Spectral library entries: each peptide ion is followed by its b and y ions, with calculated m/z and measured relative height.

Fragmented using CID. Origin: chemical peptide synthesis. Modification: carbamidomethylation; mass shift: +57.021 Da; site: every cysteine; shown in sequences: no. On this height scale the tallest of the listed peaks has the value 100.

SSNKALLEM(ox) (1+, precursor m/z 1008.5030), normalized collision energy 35
295.096/2 <y2>
408.180/3 <y3>
417.209/12 <b4>
488.246/23 <b5>
521.264/6 <y4>
592.301/4 <y5>
601.330/52 <b6>
714.414/100 <b7>
720.396/10 <y6>
834.439/8 <y7>
843.457/97 <b8>

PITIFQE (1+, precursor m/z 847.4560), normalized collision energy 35
276.119/23 <y2>
312.192/30 <b3>
423.187/23 <y3>
425.276/41 <b4>
536.271/19 <y4>
572.344/66 <b5>
637.319/29 <y5>
700.403/100 <b6>
750.403/2 <y6>

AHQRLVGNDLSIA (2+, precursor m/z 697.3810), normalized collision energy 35
209.103/3 <b2>
403.255/2 <y4>
438.744/3 <b8++>
493.263/3 <b4>
496.257/22 <b9++>
552.799/49 <b10++>
596.315/100 <b11++>
606.347/8 <b5>
632.325/5 <y6>
652.857/90 <b12++>
661.862/5 <y12++>
689.346/36 <y7>
705.415/24 <b6>
762.437/5 <b7>
788.415/5 <y8>
876.480/8 <b8>
901.499/2 <y9>
991.507/12 <b9>
1057.600/3 <y10>
1104.591/10 <b10>
1185.659/8 <y11>
1191.623/5 <b11>

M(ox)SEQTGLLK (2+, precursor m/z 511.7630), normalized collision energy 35
147.113/10 <y1>
235.075/47 <b2>
260.197/50 <y2>
364.117/40 <b3>
373.281/17 <y3>
394.729/10 <y7++>
430.302/53 <y4>
438.245/7 <y8++>
492.176/30 <b4>
531.350/57 <y5>
593.224/13 <b5>
650.245/3 <b6>
659.409/80 <y6>
763.329/23 <b7>
788.451/100 <y7>
875.483/40 <y8>
876.413/50 <b8>

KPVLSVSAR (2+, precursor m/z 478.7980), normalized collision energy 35
226.155/10 <b2>
325.223/5 <b3>
333.188/5 <y3>
414.751/69 <y8++>
432.257/8 <y4>
438.307/13 <b4>
519.289/36 <y5>
632.373/56 <y6>
731.441/38 <y7>
828.494/100 <y8>

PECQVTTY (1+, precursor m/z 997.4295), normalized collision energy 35
387.133/29 <b3>
515.192/43 <b4>
611.304/2 <y5>
614.260/100 <b5>
715.308/41 <b6>
771.334/11 <y6>
816.356/50 <b7>

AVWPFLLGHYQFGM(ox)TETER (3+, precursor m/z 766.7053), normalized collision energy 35
357.192/4 <b3>
656.846/3 <b11++>
707.806/1 <y11++>
714.397/2 <b6>
730.380/4 <b12++>
736.317/12 <y12++>
792.859/3 <y13++>
827.481/3 <b7>
839.356/3 <y7>
849.401/2 <y14++>
922.935/3 <y15++>
971.462/100 <y16++>
986.425/2 <y8>
1064.501/23 <y17++>

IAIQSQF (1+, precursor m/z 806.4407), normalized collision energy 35
294.145/5 <y2>
298.213/5 <b3>
381.177/9 <y3>
426.271/22 <b4>
509.235/22 <y4>
513.303/28 <b5>
622.320/30 <y5>
641.362/100 <b6>
693.357/1 <y6>

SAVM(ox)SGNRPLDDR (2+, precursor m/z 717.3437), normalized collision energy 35
290.146/69 <y2>
615.310/12 <y5>
819.378/6 <b8>
1144.542/100 <b11>
1259.568/25 <b12>

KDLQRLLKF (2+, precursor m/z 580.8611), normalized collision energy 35
166.086/1 <y1>
244.129/2 <b2>
294.181/7 <y2>
357.213/2 <b3>
407.265/2 <y3>
434.274/9 <b7++>
459.300/6 <y7++>
485.272/3 <b4>
498.322/100 <b8++>
516.814/10 <y8++>
520.349/3 <y4>
641.373/2 <b5>
676.450/3 <y5>
754.457/3 <b6>
804.509/2 <y6>
867.541/22 <b7>
917.593/6 <y7>
995.636/2 <b8>
1032.620/9 <y8>

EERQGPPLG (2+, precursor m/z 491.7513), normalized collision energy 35
259.092/6 <b2>
286.176/27 <y3>
349.167/4 <b6++>
362.709/4 <y7++>
383.229/61 <y4>
397.693/24 <b7++>
415.194/9 <b3>
427.230/10 <y8++>
440.250/78 <y5>
454.235/100 <b8++>
543.252/15 <b4>
568.309/6 <y6>
600.274/37 <b5>
697.326/12 <b6>
724.410/16 <y7>

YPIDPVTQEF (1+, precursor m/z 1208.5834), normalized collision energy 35
423.187/3 <y3>
489.234/23 <b4>
524.235/9 <y4>
586.287/3 <b5>
623.304/3 <y5>
685.356/45 <b6>
720.356/100 <y6>
786.403/20 <b7>
835.383/22 <y7>
914.462/43 <b8>
1043.504/62 <b9>
1045.520/10 <y9>